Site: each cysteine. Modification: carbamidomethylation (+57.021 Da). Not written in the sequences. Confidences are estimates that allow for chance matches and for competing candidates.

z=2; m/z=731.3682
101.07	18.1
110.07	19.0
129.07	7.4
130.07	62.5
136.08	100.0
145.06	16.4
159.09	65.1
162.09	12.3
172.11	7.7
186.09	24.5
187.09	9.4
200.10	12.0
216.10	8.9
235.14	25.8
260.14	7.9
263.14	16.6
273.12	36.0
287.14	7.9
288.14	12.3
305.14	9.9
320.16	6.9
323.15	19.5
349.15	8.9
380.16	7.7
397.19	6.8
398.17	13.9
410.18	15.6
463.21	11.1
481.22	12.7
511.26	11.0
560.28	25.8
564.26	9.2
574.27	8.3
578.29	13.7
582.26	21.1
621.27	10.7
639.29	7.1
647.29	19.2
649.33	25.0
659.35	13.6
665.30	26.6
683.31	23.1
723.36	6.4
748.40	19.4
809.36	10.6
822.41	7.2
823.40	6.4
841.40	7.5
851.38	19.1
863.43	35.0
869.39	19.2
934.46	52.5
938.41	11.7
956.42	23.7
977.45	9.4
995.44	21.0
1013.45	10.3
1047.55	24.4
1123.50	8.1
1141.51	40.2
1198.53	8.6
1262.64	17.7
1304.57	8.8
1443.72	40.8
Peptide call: QASQLADVASGTASR
Certainty: 0.99
Chemical formula: C58H100N20O24 | Calculated monoisotopic mass: 1460.7219 Da | Precursor error: -0.1 ppm | Explained intensity: 25% | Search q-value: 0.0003 | From protein: Tar ligand binding domain-containing protein (HWQ14_08770, A0A7H8UEC8) | Residues: 321-335 | Measured neutral mass: 1460.722 Da | Stretches of unproven order: Q1-A2, S10-R15
Fragment assignments: a1 (101.07), a2 (172.11), b2 (200.10), internal-ASG (216.10), b3 (287.14), b4-18 (397.19), b4-17 (398.17), b5-17 (511.26), y6-18 (560.28), y6 (578.29), y7 (649.33), y8 (748.40), y9 (863.43), y10 (934.46), y11 (1047.55), y13 (1262.64)

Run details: Species sampled: Enterobacter cloacae. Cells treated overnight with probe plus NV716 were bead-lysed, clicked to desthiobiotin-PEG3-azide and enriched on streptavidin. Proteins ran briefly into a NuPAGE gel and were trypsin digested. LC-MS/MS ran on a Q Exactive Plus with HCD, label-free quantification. Sample details: strain: ATCC 23355; material: cell lysate; extract: streptavidin enrichment of click-labelled proteins. The proteins were cleaved with trypsin. The instrument in this experiment was Q Exactive Plus. Fragments with a clear isotope pattern were recalculated as singly charged ions.